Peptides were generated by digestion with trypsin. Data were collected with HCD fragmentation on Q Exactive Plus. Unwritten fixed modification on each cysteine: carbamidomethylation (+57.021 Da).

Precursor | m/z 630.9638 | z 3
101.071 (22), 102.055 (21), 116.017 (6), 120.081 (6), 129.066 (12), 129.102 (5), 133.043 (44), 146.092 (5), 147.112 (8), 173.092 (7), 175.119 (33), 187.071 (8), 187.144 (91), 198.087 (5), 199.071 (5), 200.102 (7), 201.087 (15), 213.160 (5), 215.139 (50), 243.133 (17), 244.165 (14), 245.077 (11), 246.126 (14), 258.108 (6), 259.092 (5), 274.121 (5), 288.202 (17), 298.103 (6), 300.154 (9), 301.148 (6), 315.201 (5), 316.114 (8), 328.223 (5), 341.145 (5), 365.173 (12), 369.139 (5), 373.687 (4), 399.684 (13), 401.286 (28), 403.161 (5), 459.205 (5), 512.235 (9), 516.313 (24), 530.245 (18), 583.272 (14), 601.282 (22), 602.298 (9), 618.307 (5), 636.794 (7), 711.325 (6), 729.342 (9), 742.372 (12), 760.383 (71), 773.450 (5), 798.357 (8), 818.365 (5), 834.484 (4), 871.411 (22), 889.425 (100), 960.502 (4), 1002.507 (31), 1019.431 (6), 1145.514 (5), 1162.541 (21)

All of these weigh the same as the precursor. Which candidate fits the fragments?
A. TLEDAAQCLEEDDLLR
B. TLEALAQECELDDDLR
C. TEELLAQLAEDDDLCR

Answer: A

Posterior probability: 0.99
Peak annotations:
175.119 → y1
288.202 → y2
401.286 → y3
516.313 → y4
760.383 → y6
889.425 → y7
1002.507 → y8
1162.541 → y9
215.139 → b2
459.205 → b4
530.245 → b5
601.282 → b6
729.342 → b7
742.372 → y6-H2O
871.411 → y7-H2O
1145.514 → y9-NH3
636.794 → y10-H2O++
512.235 → b5-H2O
583.272 → b6-H2O
711.325 → b7-H2O
187.144 → a2
187.071 → int. DA
200.102 → int. AQ
243.133 → int. LE
245.077 → int. ED
246.126 → int. CL-CO
258.108 → int. DAA
259.092 → int. EE
274.121 → int. CL
298.103 → int. EDA-H2O
316.114 → int. EDA
403.161 → int. CLE
101.071 → imm. Q
102.055 → imm. E
133.043 → imm. C(cam)